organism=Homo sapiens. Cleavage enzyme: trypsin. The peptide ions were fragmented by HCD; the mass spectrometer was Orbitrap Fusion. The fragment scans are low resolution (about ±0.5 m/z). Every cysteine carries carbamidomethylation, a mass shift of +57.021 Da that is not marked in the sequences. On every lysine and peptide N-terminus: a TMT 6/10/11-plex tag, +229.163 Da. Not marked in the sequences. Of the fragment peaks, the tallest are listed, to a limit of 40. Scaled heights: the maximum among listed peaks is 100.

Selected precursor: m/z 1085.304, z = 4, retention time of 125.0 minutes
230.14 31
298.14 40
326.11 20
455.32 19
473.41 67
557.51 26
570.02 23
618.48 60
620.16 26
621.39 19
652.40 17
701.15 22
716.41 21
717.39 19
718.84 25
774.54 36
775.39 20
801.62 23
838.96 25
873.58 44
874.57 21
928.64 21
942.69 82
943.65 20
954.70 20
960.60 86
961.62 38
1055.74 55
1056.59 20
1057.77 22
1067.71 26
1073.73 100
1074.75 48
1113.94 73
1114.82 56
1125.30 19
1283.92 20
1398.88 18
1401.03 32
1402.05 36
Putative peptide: ICDVGVSLPLDENM(ox)TVTDPEACYIGTEPWKPK, almost certain, 99%
Formula: C183[13C]12H308N41[15N]3O60S3
Monoisotopic mass: 4337.1878 Da
Explained intensity: 65%
Bond coverage: 13 of 31
Protein: Lymphokine-activated killer T-cell-originated protein kinase (PBK, Q96KB5)
Protein positions: 184-215
Interpreted peaks:
mz,ion
473.41,y2
557.51,y5(2+)
618.48,b3
701.15,y8(2+)
774.54,b5
775.39,b5 13C
873.58,b6
874.57,b6 13C
954.70,y12(2+)
960.60,b7
961.62,b7 13C
1055.74,b8-H2O
1056.59,b8-H2O 13C
1067.71,y14(2+)
1073.73,b8
1074.75,b8 13C
1113.94,y5
1114.82,y5 13C
1125.30,y15(2+)
1283.92,b10
1398.88,b11
1401.03,y8